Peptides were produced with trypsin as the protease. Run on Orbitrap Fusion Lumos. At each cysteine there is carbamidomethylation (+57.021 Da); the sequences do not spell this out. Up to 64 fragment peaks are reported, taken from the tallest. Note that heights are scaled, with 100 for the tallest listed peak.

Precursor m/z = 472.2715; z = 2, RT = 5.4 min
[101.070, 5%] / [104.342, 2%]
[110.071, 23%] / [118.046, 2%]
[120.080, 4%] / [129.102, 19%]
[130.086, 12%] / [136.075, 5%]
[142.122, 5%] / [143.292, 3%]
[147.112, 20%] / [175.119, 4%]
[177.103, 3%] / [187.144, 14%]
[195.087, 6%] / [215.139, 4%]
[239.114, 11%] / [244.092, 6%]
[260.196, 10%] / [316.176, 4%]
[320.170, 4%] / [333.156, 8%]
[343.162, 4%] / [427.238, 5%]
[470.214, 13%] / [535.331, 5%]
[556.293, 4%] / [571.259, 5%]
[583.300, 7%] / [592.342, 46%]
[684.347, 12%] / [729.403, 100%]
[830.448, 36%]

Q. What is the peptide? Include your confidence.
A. ITHGFQLK (prob. 0.99)

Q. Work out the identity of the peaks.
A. y6 729.403, y5 592.342, y7 830.448, immonium H 110.071, y1 147.112, y1-H2O 129.102, a2 187.144, int(HGFQ) 470.214, y1-NH3 130.086, b6 684.347, int(TH) 239.114, y2 260.196, int(GFQ) 333.156, int(HG) 195.087, y4 535.331, immonium Q 101.070, b5 556.293, b2 215.139, immonium F 120.080

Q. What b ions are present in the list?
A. b2, b5 and b6.